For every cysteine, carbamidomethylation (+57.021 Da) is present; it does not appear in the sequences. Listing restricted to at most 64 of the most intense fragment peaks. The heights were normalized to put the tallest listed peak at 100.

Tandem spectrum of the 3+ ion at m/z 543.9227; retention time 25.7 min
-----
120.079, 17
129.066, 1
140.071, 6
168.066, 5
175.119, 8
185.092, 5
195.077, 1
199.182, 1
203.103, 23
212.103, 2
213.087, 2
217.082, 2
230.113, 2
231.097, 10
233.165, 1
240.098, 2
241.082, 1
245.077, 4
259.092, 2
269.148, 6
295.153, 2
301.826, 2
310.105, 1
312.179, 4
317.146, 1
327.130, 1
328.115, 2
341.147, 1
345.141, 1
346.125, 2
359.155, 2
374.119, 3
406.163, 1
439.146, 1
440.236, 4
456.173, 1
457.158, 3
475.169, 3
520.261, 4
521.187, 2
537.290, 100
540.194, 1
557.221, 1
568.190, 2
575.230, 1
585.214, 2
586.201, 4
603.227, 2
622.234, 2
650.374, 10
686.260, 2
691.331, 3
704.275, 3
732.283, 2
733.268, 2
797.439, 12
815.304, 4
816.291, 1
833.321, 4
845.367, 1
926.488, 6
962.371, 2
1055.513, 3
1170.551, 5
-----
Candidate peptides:
1. TEQTDEEFIPQHR [0.99]
Modified residues: none | Chemical formula: C69H104N20O26 | Precursor mass error: +2.0 ppm | Explained intensity: 83% | Bonds covered: 11 of 12 | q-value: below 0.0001 | Protein's organism: Sordaria macrospora | Observed mass: 1628.746 Da
Labelled peaks: y1 +R = 175.119; y2 +H = 312.179; y3 +Q = 440.236; y4 +P = 537.290; y4++ = 269.148; y5 +I = 650.374; y6 +F = 797.439; y7 +E = 926.488; y9 +DE = 1170.551; b2 +TE = 231.097; b3 +Q = 359.155; b5 +TD = 575.230; b6 +E = 704.275; b7 +E = 833.321; y2-NH3 = 295.153; y4-NH3 = 520.261; y11-H2O++ = 691.331; b2-H2O = 213.087; b3-H2O = 341.147; b5-H2O = 557.221; b6-H2O = 686.260; b7-H2O = 815.304; b7-NH3 = 816.291; b8-H2O = 962.371; a2 = 203.103; internal QT-H2O = 212.103; internal TD = 217.082; internal QT = 230.113; internal EE-H2O = 241.082; internal DE = 245.077; internal EE = 259.092; internal QTD-H2O = 327.130; internal TDE-H2O = 328.115; internal QTD = 345.141; internal TDE = 346.125; internal DEE = 374.119; internal EEF = 406.163; internal TDEE = 475.169; internal DEEF = 521.187; immonium F = 120.079

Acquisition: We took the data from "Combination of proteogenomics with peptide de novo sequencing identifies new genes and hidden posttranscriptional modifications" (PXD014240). The origin of the sample is Sordaria macrospora. Recorded for this sample: strain: R19027 (wild type); genotype: wild type; genome: PRJNA391581; material: mycelium; time: 7 days; medium: BMM liquid medium; method: trypsin digestion, pH 8. Proteins were proteolysed with trypsin.